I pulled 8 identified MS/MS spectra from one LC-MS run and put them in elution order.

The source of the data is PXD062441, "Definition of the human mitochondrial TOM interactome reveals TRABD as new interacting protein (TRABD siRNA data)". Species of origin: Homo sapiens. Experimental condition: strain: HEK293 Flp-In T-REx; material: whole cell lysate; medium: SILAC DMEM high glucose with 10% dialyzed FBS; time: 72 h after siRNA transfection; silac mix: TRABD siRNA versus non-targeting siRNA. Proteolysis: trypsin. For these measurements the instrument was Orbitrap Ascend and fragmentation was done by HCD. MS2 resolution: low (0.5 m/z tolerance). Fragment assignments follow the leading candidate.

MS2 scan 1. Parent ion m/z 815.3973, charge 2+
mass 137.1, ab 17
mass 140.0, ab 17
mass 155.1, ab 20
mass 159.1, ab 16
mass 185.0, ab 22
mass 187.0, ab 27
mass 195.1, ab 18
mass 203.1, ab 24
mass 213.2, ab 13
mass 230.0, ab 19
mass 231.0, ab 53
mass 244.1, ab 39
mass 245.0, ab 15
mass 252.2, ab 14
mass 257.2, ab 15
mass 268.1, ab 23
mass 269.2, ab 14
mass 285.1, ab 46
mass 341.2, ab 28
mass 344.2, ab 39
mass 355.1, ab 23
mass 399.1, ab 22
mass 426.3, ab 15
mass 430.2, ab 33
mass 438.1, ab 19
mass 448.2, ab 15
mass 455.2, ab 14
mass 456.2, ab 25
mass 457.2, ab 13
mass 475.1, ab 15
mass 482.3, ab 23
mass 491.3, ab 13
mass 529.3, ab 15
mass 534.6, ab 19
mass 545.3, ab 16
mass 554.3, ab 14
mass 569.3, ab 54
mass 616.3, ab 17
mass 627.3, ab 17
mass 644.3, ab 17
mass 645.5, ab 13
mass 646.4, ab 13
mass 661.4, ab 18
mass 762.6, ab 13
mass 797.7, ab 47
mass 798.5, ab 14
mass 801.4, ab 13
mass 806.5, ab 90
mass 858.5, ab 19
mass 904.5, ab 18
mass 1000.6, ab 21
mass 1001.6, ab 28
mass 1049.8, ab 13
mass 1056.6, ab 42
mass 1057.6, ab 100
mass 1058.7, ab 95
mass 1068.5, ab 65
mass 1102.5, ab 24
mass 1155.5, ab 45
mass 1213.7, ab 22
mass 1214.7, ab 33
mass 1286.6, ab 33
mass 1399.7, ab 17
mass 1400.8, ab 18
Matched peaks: [(155.1, "y(1) +K[Label:13C(6)15N(2)]"), (252.2, "y(2) +P"), (858.5, "y(7)"), (430.2, "y(7)²⁺"), (1068.5, "y(9) +PL"), (1155.5, "y(10) +S"), (1286.6, "y(11) +M"), (1399.7, "y(12) +I"), (231.0, "b(2) +TE"), (344.2, "b(3) +I"), (475.1, "b(4) +M"), (137.1, "y(1)-H2O"), (569.3, "y(10)-H2O²⁺"), (213.2, "b(2)-H2O"), (203.1, "a(2)"), (806.5, "p-H2O²⁺"), (1400.8, "y(12) isotope")]
Proposed peptide: TEIMSPLYQDEAPK[Label:13C(6)15N(2)]
Probability: 0.99
Protein: pre-rRNA 2'-O-ribose RNA methyltransferase FTSJ3 (FTSJ3, Q8IY81) | Species: Homo sapiens

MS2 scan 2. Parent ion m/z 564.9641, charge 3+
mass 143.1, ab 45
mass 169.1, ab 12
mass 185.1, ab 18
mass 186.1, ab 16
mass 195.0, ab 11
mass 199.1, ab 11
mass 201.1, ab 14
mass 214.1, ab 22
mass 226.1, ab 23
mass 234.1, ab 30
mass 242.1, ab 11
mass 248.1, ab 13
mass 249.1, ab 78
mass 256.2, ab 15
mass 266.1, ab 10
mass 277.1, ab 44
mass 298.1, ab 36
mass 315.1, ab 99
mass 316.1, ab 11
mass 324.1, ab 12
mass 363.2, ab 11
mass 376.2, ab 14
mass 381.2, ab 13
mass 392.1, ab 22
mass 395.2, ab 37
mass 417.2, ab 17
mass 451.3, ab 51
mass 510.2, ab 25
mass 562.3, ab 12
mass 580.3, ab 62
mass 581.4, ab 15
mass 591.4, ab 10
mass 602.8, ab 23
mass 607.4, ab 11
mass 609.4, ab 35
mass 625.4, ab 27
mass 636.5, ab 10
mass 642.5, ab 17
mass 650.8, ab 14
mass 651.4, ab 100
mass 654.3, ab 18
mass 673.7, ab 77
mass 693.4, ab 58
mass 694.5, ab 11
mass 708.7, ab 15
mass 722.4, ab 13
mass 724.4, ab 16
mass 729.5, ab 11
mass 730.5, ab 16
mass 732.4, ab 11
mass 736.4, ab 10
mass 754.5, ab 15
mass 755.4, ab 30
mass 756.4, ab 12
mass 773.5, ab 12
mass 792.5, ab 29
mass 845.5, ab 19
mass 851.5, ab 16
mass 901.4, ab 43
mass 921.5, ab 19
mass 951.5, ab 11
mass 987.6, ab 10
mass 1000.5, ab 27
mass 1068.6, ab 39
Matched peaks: [(315.1, "y(3) +PQA"), (451.3, "y(4) +K[Label:13C(6)15N(2)]"), (580.3, "y(5) +E"), (693.4, "y(6) +I"), (792.5, "y(7) +V"), (921.5, "y(8) +E"), (1068.6, "y(9) +F"), (602.8, "y(10)²⁺ +K[Label:13C(6)15N(2)]"), (651.4, "y(11)²⁺ +P"), (773.5, "y(13)²⁺ +ED"), (277.1, "b(2) +FE"), (392.1, "b(3) +D"), (625.4, "b(5) +PK[Label:13C(6)15N(2)]"), (901.4, "b(7) +FE"), (1000.5, "b(8) +V"), (201.1, "y(2)-NH3"), (642.5, "y(11)-H2O²⁺"), (607.4, "b(5)-H2O"), (754.5, "b(6)-H2O"), (755.4, "b(6)-NH3"), (729.5, "b(12)-H2O²⁺"), (249.1, "a(2)"), (581.4, "y(5) isotope"), (694.5, "y(6) isotope"), (756.4, "b(6)-NH3 isotope")]
Proposed peptide: FEDPK[Label:13C(6)15N(2)]FEVIEK[Label:13C(6)15N(2)]PQA
Probability: 0.99
Protein: ATP synthase peripheral stalk subunit F6, mitochondrial (ATP5PF, P18859) | Species: Homo sapiens

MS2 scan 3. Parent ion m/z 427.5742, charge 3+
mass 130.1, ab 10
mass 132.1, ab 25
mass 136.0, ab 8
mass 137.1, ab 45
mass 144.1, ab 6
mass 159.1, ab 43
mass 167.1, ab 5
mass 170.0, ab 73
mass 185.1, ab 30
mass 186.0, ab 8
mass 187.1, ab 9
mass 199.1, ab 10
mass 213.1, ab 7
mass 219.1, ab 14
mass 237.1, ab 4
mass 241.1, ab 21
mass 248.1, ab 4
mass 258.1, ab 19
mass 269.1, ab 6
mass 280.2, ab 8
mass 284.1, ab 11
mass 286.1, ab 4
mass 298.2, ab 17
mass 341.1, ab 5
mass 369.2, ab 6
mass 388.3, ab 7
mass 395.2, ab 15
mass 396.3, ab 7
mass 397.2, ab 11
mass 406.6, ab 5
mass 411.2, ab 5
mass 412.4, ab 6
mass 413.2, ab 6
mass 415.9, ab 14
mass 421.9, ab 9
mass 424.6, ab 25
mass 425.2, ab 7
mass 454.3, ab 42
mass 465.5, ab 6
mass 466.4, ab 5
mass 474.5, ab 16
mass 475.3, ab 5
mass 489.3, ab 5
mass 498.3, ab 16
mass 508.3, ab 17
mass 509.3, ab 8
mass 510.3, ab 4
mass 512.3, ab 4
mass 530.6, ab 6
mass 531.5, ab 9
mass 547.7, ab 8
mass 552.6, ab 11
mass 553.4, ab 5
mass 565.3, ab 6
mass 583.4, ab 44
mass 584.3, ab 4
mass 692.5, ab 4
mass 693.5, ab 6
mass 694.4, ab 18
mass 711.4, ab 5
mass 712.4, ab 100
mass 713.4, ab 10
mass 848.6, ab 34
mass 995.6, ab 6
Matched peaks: [(185.1, "y(1) +R[Label:13C(6)15N(4)]"), (298.2, "y(2) +L"), (397.2, "y(3) +V"), (199.1, "y(3)²⁺"), (454.3, "y(4) +G"), (583.4, "y(5) +E"), (712.4, "y(6) +E"), (848.6, "y(7) +K[Label:13C(6)15N(2)]"), (424.6, "y(7)²⁺"), (995.6, "y(8) +F"), (498.3, "y(8)²⁺"), (286.1, "b(2) +WV"), (167.1, "y(1)-H2O"), (280.2, "y(2)-H2O"), (565.3, "y(5)-H2O"), (415.9, "y(7)-H2O²⁺"), (489.3, "y(8)-H2O²⁺"), (258.1, "a(2)"), (421.9, "p-H2O³⁺"), (159.1, "imm. W"), (584.3, "y(5) isotope"), (713.4, "y(6) isotope")]
Proposed peptide: WVFK[Label:13C(6)15N(2)]EEGVLR[Label:13C(6)15N(4)]
Probability: 0.99
Protein: Dolichyl-diphosphooligosaccharide--protein glycosyltransferase 48 kDa subunit (DDOST, P39656) | Species: Homo sapiens

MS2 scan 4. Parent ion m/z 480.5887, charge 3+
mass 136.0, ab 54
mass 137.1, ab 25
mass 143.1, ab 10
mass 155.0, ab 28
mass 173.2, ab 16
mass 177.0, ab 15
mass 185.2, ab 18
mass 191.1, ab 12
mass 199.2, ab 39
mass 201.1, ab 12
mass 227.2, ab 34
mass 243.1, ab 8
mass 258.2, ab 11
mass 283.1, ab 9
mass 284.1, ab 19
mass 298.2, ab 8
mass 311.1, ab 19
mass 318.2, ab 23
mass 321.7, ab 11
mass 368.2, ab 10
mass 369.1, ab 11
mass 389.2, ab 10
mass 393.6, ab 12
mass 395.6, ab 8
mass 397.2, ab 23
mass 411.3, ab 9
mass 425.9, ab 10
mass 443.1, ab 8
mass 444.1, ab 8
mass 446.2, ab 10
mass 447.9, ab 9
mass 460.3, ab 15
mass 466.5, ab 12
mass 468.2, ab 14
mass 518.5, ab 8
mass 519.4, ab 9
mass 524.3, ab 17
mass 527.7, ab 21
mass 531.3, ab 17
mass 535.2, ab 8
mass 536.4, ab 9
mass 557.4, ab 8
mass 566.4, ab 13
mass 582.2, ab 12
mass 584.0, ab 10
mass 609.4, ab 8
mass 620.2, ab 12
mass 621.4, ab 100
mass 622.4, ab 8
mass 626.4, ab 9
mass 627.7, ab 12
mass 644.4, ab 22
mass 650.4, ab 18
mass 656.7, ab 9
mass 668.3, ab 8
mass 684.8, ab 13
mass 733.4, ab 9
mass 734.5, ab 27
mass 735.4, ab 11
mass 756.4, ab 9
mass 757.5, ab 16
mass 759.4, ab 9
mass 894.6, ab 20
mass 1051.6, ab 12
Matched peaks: [(155.0, "y(1) +K[Label:13C(6)15N(2)]"), (318.2, "y(2) +Y"), (389.2, "y(3) +A"), (460.3, "y(4) +A"), (531.3, "y(5) +A"), (644.4, "y(6) +L"), (757.5, "y(7) +I"), (894.6, "y(8) +H"), (447.9, "y(8)²⁺"), (527.7, "y(9)²⁺ +C[Carbamidomethyl]"), (656.7, "y(12)²⁺ +GSL"), (1051.6, "b(11)"), (443.1, "y(4)-NH3"), (626.4, "y(6)-H2O"), (368.2, "b(5)-H2O"), (136.0, "imm. Y")]
Proposed peptide: AGGSLC[Carbamidomethyl]HILAAAYK[Label:13C(6)15N(2)]
Probability: 0.99
Protein: SWI/SNF complex subunit SMARCC2 (SMARCC2, Q8TAQ2) | Species: Homo sapiens

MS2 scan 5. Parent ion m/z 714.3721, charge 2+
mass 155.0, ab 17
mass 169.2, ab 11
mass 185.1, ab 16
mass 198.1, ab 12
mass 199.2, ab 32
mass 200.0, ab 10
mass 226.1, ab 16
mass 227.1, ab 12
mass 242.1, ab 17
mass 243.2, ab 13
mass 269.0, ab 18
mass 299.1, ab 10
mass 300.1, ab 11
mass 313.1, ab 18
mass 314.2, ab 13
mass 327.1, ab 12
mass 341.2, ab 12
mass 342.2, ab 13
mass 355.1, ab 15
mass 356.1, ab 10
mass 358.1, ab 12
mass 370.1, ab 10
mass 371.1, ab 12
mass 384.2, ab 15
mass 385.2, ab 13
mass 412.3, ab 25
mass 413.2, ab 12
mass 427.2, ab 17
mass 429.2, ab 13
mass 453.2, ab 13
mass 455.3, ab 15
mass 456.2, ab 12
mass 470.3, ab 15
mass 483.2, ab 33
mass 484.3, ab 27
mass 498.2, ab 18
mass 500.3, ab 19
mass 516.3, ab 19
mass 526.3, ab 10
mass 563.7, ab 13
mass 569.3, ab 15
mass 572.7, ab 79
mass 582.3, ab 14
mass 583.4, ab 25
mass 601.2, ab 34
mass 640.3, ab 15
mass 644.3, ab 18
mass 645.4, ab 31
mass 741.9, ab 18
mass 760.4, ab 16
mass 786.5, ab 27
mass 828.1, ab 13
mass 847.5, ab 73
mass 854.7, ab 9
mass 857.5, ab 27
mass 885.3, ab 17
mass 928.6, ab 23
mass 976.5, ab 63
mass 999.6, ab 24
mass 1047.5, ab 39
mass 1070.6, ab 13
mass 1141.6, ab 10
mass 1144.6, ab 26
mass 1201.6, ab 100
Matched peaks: [(185.1, "y(1) +R[Label:13C(6)15N(4)]"), (516.3, "y(4) +FLA"), (645.4, "y(5) +E"), (760.4, "y(6) +D"), (847.5, "y(7) +S"), (976.5, "y(8) +E"), (1047.5, "y(9) +A"), (1144.6, "y(10) +P"), (572.7, "y(10)²⁺"), (1201.6, "y(11) +G"), (601.2, "y(11)²⁺"), (227.1, "b(2) +IL"), (199.2, "a(2)")]
Proposed peptide: ILGPAESDEFLAR[Label:13C(6)15N(4)]
Probability: 0.99
Protein: E3 ubiquitin-protein ligase UBR4 (UBR4, Q5T4S7) | Species: Homo sapiens

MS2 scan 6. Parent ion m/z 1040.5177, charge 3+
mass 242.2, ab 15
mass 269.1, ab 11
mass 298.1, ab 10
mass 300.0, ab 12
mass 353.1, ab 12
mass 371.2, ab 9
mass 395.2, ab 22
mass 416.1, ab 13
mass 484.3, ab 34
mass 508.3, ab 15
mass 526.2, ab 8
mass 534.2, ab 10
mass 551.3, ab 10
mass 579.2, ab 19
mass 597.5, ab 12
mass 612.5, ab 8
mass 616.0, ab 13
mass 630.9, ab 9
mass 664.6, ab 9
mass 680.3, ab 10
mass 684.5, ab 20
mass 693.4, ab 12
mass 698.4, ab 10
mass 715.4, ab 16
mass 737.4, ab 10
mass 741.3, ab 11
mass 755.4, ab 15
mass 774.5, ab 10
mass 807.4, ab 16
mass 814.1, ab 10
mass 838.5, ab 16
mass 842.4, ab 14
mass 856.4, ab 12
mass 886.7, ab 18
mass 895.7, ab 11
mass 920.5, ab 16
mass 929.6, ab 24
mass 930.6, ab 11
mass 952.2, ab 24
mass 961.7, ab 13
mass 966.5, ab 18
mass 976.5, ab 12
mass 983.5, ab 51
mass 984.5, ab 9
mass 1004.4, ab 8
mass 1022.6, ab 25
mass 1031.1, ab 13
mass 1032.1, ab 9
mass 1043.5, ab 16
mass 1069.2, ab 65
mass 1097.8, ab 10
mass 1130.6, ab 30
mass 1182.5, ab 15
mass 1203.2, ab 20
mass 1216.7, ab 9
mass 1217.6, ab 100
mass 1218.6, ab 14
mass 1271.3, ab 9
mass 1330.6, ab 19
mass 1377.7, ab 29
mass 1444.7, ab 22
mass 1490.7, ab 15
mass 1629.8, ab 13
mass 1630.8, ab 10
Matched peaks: [(242.2, "y(2) +SK[Label:13C(6)15N(2)]"), (371.2, "y(3) +E"), (484.3, "y(4) +L"), (597.5, "y(5) +I"), (684.5, "y(6) +S"), (755.4, "y(7) +A"), (842.4, "y(8) +S"), (929.6, "y(9) +S"), (1043.5, "y(10) +N"), (1130.6, "y(11) +S"), (1217.6, "y(12) +S"), (1330.6, "y(13) +I"), (1444.7, "y(14) +N"), (1629.8, "y(16) +GQ"), (1069.2, "y(21)²⁺"), (1203.2, "y(24)²⁺ +PGN"), (1271.3, "y(25)²⁺ +K[Label:13C(6)15N(2)]"), (416.1, "b(4)"), (579.2, "b(5) +Y"), (715.4, "b(6) +K[Label:13C(6)15N(2)]"), (983.5, "b(9) +PGN"), (1377.7, "b(13)"), (1490.7, "b(14) +I"), (774.5, "b(15)²⁺ +G"), (838.5, "b(16)²⁺ +Q"), (895.7, "b(17)²⁺ +N"), (952.2, "b(18)²⁺ +I"), (269.1, "b(3)-H2O"), (698.4, "b(6)-NH3"), (966.5, "b(9)-NH3"), (551.3, "a(5)"), (930.6, "y(9) isotope"), (984.5, "b(9) isotope"), (1630.8, "y(16) isotope")]
Proposed peptide: TGQEYK[Label:13C(6)15N(2)]PGNPPAEIGQNISSNSSASILESK[Label:13C(6)15N(2)]
Probability: 0.99
Protein: Bifunctional glutamate/proline--tRNA ligase (EPRS1, P07814) | Species: Homo sapiens

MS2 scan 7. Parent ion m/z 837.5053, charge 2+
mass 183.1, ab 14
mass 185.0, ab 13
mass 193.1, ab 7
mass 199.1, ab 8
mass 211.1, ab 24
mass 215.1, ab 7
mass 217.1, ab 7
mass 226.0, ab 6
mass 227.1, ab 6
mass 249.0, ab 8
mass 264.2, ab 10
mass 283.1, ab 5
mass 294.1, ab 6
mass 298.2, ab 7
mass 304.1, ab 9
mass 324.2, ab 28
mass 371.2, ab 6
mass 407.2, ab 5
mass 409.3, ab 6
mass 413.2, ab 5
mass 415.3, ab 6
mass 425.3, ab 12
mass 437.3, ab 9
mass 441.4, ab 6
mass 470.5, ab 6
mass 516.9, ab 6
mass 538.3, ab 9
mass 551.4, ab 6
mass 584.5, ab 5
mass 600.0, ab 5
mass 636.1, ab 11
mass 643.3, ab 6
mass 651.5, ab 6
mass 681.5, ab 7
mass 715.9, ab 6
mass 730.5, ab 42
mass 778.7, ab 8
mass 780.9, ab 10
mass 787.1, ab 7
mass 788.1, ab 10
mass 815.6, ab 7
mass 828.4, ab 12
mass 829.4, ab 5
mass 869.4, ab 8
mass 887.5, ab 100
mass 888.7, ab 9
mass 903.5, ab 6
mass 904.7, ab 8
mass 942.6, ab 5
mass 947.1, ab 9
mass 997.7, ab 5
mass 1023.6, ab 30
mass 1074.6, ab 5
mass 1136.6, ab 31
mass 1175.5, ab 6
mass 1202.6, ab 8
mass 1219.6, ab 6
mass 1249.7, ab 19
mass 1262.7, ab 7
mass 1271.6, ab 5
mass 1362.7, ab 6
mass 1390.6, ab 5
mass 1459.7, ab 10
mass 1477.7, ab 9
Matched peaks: [(185.0, "y(1) +R[Label:13C(6)15N(4)]"), (643.3, "y(6)"), (887.5, "y(8) +PF"), (1023.6, "y(9) +K[Label:13C(6)15N(2)]"), (1136.6, "y(10) +L"), (1249.7, "y(11) +I"), (1362.7, "y(12) +L"), (1459.7, "y(13) +P"), (730.5, "y(13)²⁺"), (780.9, "y(14)²⁺ +T"), (215.1, "b(2) +LT"), (425.3, "b(4) +PL"), (538.3, "b(5) +I"), (651.5, "b(6) +L"), (1202.6, "b(11)"), (869.4, "y(8)-H2O"), (294.1, "b(3)-H2O"), (407.2, "b(4)-H2O"), (1271.6, "b(12)-H2O"), (828.4, "p-H2O²⁺")]
Proposed peptide: LTPLILK[Label:13C(6)15N(2)]PFGNSISR[Label:13C(6)15N(4)]
Probability: 0.99
Protein: Delta(14)-sterol reductase LBR (LBR, Q14739) | Species: Homo sapiens

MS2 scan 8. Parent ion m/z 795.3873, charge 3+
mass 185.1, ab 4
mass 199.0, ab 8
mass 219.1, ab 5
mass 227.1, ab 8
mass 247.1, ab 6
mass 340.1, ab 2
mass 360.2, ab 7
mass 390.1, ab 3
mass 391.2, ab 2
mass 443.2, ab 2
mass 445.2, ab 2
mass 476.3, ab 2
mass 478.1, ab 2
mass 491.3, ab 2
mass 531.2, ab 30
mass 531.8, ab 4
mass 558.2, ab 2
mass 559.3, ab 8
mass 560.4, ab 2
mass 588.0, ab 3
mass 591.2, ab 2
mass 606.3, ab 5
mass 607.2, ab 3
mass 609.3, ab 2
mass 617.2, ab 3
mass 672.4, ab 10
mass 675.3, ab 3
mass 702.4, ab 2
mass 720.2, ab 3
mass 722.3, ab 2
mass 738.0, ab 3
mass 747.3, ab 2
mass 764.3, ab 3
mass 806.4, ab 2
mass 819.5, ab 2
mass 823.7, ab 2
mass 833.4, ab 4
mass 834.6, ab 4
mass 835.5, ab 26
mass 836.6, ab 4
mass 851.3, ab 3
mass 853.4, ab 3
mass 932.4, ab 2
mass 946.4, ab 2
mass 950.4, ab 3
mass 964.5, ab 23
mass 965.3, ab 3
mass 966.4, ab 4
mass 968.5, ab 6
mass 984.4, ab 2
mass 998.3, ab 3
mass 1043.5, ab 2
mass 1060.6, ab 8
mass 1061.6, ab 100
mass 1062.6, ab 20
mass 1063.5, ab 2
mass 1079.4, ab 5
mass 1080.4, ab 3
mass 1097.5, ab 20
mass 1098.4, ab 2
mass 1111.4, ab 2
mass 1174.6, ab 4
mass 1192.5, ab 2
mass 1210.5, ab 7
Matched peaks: [(185.1, "y(1) +R[Label:13C(6)15N(4)]"), (445.2, "y(3) +FI"), (559.3, "y(4) +N"), (672.4, "y(5) +L"), (835.5, "y(6) +Y"), (964.5, "y(7) +E"), (1061.6, "y(8) +P"), (531.2, "y(8)²⁺"), (1174.6, "y(9) +I"), (588.0, "y(9)²⁺"), (247.1, "b(2) +VF"), (360.2, "b(3) +I"), (491.3, "b(4) +M"), (606.3, "b(5) +D"), (853.4, "b(7) +SC[Carbamidomethyl]"), (968.5, "b(8) +D"), (1097.5, "b(9) +E"), (1210.5, "b(10) +L"), (675.3, "b(6)-H2O"), (950.4, "b(8)-H2O"), (1079.4, "b(9)-H2O"), (1192.5, "b(10)-H2O"), (219.1, "a(2)"), (560.4, "y(4) isotope"), (836.6, "y(6) isotope"), (1062.6, "y(8) isotope"), (1080.4, "b(9)-H2O isotope"), (1098.4, "b(9) isotope")]
Proposed peptide: VFIMDSC[Carbamidomethyl]DELIPEYLNFIR[Label:13C(6)15N(4)]
Probability: 0.99
Protein: Heat shock protein HSP 90-beta (HSP90AB1, P08238) | Species: Homo sapiens